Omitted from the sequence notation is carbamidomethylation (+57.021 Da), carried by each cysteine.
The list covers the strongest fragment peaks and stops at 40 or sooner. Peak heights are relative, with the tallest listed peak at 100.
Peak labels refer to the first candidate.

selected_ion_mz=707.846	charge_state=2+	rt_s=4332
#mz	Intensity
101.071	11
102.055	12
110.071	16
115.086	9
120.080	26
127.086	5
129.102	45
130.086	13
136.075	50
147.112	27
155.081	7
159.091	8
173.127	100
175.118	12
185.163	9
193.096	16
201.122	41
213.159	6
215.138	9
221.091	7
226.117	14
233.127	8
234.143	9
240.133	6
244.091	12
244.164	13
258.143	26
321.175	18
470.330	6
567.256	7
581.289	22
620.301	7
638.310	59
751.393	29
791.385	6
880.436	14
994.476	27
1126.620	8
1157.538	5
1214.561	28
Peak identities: 102.055 (imm. E) | 127.086 (internal GP-CO) | 129.102 (y1-H2O) | 130.086 (y1-NH3) | 136.075 (imm. Y) | 147.112 (y1) | 155.081 (internal GP) | 173.127 (a2) | 193.096 (internal GY-CO) | 201.122 (b2) | 221.091 (internal GY) | 234.143 (y2) | 240.133 (b3-H2O) | 244.091 (internal NE) | 258.143 (b3) | 321.175 (y3) | 581.289 (y5) | 620.301 (y6-H2O) | 638.310 (y6) | 751.393 (y7) | 880.436 (y8) | 994.476 (y9) | 1157.538 (y10) | 1214.561 (y11)
Match: SLGYNELGPYSSK (99%)
Elemental formula: C63H95N15O22; Calculated monoisotopic mass: 1413.6776 Da; Cleavages seen: 10 of 12; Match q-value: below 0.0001; From protein: calpain-2 (LOC115597148, A0A671YQ70); Residues: 57-69; Organism: Sparus aurata; Residues whose order the peaks leave open: S1-L2, P9-Y10

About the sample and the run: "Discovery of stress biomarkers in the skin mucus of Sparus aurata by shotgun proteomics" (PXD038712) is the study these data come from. The sample material stems from Sparus aurata. Sample details: material: skin mucus; treatment: hypoxia. The digestion used trypsin. Instrument for these spectra: Q Exactive.